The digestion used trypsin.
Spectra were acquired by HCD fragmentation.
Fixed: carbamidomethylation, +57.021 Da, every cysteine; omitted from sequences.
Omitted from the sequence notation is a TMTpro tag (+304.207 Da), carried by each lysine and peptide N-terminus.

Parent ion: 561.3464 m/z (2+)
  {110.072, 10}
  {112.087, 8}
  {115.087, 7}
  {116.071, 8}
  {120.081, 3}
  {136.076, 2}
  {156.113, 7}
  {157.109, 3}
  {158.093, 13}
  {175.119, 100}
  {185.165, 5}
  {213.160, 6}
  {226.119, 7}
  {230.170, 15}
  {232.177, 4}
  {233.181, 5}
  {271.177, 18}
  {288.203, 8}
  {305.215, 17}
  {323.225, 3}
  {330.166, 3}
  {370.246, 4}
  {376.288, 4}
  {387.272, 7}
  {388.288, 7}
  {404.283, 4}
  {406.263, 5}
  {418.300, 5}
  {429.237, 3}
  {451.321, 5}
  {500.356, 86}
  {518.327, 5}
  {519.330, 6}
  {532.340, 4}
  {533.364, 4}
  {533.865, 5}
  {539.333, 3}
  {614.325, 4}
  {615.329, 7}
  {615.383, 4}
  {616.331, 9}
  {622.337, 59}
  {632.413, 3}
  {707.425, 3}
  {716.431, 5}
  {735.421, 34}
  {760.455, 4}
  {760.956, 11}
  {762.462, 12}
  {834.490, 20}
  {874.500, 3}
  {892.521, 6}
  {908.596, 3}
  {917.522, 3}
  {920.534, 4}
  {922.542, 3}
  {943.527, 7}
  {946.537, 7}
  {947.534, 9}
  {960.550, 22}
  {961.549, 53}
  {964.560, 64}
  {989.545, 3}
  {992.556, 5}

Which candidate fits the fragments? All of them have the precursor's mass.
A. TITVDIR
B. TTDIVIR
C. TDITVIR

Answer: B

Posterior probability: 0.95
Peak assignments: y1 +R (175.119), y2 +I (288.203), y3 +V (387.272), y4 +I (500.356), y5 +D (615.383), y6 +T (716.431), b1 +T (406.263), b3 +TD (622.337), b4 +I (735.421), b5 +V (834.490), y1-H2O (157.109), y1-NH3 (158.093), y2-NH3 (271.177), y3-NH3 (370.246), a4 (707.425), internal IV-CO (185.165), internal IV (213.160), internal TDI (330.166), internal TDIV (429.237), immonium R-NH3 (112.087), intact tag (305.215)